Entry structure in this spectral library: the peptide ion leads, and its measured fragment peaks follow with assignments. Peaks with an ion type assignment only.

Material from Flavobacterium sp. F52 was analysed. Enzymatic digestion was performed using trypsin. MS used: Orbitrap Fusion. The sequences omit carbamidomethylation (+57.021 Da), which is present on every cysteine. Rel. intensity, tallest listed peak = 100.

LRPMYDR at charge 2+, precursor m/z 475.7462
mz:253.167 I:12 label:b2-NH3+
mz:270.193 I:6 label:b2+
mz:341.155 I:4 label:y5++
mz:419.203 I:11 label:y6++
mz:436.186 I:3 label:y3-NH3+
mz:453.211 I:6 label:y3+
mz:466.748 I:4 label:precursor-H2O++
mz:467.240 I:4 label:precursor-NH3++
mz:498.289 I:4 label:b4+
mz:584.251 I:7 label:y4+
mz:633.353 I:6 label:a5+
mz:661.350 I:9 label:b5+
mz:664.281 I:5 label:y5-NH3+
mz:681.301 I:100 label:y5+
mz:776.374 I:30 label:b6+
mz:820.379 I:7 label:y6-NH3+
Estimated confidence: firm

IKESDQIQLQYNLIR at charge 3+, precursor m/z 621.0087
mz:401.291 I:5 label:y3+
mz:407.719 I:8 label:b7++
mz:458.257 I:6 label:b4+
mz:460.266 I:5 label:y7++
mz:471.744 I:16 label:b8++
mz:515.329 I:30 label:y4+
mz:515.787 I:8 label:y8-NH3++
mz:528.282 I:5 label:b9++
mz:592.319 I:12 label:b10++
mz:673.350 I:5 label:a6+
mz:678.391 I:100 label:y5+
mz:683.333 I:7 label:b6-H2O+
mz:684.320 I:6 label:b6-NH3+
mz:701.347 I:47 label:b6+
mz:789.421 I:6 label:y6-NH3+
mz:806.451 I:71 label:y6+
mz:814.429 I:39 label:b7+
mz:919.533 I:33 label:y7+
mz:942.491 I:20 label:b8+
mz:1030.565 I:7 label:y8-NH3+
mz:1047.598 I:6 label:y8+
mz:1055.570 I:9 label:b9+
Estimated confidence: firm

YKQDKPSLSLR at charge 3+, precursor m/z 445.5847
mz:292.165 I:3 label:b2+
mz:336.706 I:7 label:y6++
mz:372.187 I:6 label:b6-NH3++
mz:375.234 I:17 label:y3+
mz:385.208 I:2 label:int(PSLS)
mz:391.230 I:4 label:y10+++
mz:400.752 I:4 label:y7++
mz:420.224 I:5 label:b3+
mz:458.265 I:3 label:y8++
mz:488.317 I:13 label:y4+
mz:500.281 I:8 label:int(KQDK)
mz:513.288 I:21 label:y9-H2O++
mz:513.784 I:26 label:y9-NH3++
mz:522.294 I:11 label:y9++
mz:535.251 I:3 label:b4+
mz:557.339 I:5 label:y5-H2O+
mz:575.348 I:45 label:y5+
mz:577.338 I:4 label:y10-H2O++
mz:577.831 I:4 label:y10-NH3++
mz:586.341 I:18 label:y10++
mz:654.390 I:7 label:y6-H2O+
mz:655.377 I:6 label:y6-NH3+
mz:663.344 I:3 label:b5+
mz:672.402 I:100 label:y6+
mz:800.497 I:12 label:y7+
mz:915.524 I:12 label:y8+
mz:1043.580 I:4 label:y9+
Estimated confidence: firm